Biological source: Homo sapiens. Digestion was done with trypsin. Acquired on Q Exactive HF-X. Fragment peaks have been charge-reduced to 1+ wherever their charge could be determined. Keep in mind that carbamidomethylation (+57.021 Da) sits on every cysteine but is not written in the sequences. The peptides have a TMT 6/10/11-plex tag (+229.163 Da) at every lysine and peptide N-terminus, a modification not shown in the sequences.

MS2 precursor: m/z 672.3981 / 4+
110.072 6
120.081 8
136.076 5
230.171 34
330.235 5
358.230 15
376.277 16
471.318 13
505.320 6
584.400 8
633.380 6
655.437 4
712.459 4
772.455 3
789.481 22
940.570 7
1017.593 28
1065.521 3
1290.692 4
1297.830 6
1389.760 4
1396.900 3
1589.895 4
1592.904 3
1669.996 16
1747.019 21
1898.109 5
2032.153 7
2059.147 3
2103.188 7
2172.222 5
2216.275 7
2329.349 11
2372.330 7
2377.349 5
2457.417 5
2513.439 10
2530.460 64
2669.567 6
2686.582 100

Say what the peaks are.
2686.582 -> precursor, 230.171 -> whole tag, 1017.593 -> y6, 789.481 -> y4, 1747.019 -> y11, 376.277 -> y1, 1669.996 -> b12, 358.230 -> b1, 471.318 -> b2, 2329.349 -> y17, 584.400 -> b3, 2103.188 -> y15, 940.570 -> b7, 2216.275 -> y16, 2032.153 -> y14, 1297.830 -> b8, 505.320 -> y2, 633.380 -> y3, 1898.109 -> b14, 330.235 -> a1, 712.459 -> b5, 1389.760 -> y10, 655.437 -> b4, 1290.692 -> y9, 772.455 -> y4-NH3, 1396.900 -> b9

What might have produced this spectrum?
QLLAGLDKVASDLDRQEK - high, 99%